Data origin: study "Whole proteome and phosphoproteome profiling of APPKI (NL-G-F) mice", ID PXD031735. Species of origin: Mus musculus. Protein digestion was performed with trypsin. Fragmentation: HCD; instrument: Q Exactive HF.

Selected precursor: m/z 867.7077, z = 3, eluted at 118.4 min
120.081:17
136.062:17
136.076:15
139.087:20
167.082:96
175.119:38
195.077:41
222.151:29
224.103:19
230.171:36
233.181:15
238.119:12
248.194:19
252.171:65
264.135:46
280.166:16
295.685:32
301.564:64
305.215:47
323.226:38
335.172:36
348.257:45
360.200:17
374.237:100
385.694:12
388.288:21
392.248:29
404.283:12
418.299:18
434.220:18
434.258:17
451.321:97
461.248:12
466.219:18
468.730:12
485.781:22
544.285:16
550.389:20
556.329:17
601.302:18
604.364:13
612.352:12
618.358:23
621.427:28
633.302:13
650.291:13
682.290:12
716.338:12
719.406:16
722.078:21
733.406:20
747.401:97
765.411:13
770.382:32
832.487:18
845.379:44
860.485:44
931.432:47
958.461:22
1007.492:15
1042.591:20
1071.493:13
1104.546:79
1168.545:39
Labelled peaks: 175.119 [y_1 +R], 360.200 [y_3 +GQ], 461.248 [y_4 +T], 931.432 [y_8], 466.219 [y_8++], 682.290 [y_12++], 716.338 [b_3 +[+304.2071]-S[+79.9663]PF], 845.379 [b_4 +E], 958.461 [b_5 +I], 544.285 [y_5-CH4SO], 770.382 [y_7-CH4SO], 434.220 [y_8-CH4SO++], 1071.493 [y_10-H3PO4], 1168.545 [y_11-H3PO4], 633.302 [y_12-H3PO4++], 650.291 [y_12-CH4SO++], 618.358 [b_3-H3PO4], 747.401 [b_4-H3PO4], 860.485 [b_5-H3PO4], 120.081 [imm F], 305.215 [tag ion]
Peptide call: [+304.2071]-S[+79.9663]PFEIIS[+79.9663]PPAS[+79.9663]PPEM[+15.9949]TGQR
How sure: 90%
Mods: a TMTpro tag on the N-terminus, phosphorylation on S1, phosphorylation on S7, phosphorylation on S11 and oxidation on M15; Calculated monoisotopic mass: 2600.0997 Da; Precursor mass error: +0.6 ppm; Intensity explained: 31%; Bond coverage: 8 of 18; Species: Mus musculus